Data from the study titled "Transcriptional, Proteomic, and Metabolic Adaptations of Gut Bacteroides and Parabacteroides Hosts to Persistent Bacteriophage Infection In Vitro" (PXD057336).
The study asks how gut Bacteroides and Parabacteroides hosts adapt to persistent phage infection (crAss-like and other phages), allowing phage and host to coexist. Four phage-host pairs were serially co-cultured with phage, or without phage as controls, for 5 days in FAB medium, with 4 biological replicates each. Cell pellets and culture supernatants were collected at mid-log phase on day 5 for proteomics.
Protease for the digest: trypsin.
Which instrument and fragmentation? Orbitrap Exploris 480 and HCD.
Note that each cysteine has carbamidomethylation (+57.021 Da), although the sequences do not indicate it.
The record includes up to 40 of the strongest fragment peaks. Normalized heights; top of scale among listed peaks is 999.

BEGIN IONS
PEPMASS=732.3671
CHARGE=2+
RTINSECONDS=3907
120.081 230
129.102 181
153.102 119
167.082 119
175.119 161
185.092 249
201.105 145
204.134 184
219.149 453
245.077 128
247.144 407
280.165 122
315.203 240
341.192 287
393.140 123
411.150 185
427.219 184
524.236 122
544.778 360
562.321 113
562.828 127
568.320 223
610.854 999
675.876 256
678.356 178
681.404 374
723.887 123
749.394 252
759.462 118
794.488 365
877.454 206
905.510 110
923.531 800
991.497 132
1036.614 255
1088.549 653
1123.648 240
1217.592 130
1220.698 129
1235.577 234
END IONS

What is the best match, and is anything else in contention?
VFEPNGAAFQEVR
Confidence: 99%

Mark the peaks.
* 120.08 = imm. F
* 175.12 = y_1
* 219.15 = a_2
* 247.14 = b_2
* 544.78 = y_10++
* 678.36 = y_5
* 749.39 = y_6
* 877.45 = y_8
* 991.50 = y_9
* 1088.55 = y_10
* 1217.59 = y_11

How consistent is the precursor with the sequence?
Expected m/z 732.3675; deviation -0.6 ppm.

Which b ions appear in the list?
b2.